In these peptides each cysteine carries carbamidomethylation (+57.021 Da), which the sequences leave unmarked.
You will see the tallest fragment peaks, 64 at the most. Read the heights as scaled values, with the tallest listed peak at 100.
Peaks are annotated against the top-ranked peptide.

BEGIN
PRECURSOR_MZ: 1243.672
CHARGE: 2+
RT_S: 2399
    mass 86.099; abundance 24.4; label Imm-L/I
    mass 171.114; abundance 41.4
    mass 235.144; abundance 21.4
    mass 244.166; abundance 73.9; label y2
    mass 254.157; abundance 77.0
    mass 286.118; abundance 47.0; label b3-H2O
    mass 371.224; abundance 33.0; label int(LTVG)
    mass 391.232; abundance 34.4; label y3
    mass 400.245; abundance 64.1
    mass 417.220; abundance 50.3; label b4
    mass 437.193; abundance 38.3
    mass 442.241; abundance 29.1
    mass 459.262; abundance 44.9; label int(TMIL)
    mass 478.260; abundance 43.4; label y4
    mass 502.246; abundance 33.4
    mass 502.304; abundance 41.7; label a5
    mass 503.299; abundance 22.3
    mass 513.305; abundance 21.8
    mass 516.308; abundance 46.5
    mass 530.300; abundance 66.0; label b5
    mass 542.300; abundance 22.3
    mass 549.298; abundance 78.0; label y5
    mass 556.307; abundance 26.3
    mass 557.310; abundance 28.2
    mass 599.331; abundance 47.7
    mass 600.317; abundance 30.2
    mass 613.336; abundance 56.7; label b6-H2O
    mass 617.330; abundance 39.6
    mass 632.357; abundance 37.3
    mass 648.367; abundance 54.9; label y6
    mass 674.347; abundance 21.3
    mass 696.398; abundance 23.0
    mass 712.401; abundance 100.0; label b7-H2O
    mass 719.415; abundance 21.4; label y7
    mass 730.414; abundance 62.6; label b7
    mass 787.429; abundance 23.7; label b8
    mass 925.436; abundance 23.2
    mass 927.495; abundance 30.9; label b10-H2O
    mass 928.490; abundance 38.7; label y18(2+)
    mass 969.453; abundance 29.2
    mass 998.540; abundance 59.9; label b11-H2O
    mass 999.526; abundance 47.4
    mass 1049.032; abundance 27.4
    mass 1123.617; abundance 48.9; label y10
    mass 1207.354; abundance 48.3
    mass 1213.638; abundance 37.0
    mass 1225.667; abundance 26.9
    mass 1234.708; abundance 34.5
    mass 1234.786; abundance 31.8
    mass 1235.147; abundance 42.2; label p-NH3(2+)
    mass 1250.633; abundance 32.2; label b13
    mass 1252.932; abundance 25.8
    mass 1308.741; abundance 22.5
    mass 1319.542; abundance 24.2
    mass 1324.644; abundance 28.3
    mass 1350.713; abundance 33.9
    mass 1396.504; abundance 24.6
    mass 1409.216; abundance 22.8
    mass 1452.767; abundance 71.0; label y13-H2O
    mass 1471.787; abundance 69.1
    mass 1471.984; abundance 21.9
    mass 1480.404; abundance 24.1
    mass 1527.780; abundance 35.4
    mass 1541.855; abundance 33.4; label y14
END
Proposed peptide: ATMILTVGGTAYAIYQLAVASFPK
Confidence: 99%
Close rivals: none close
Mods: none; Monoisotopic mass: 2485.3291 Da; Backbone bonds with an ion: 14 of 23; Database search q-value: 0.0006

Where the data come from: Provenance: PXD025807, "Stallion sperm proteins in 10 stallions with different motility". The material is from Equus caballus. The sample: material: spermatozoa; method: reversed-phase UHPLC, positive ESI, Q-TOF, auto MS/MS, label-free. Cleaved with trypsin. Acquired with CID fragmentation.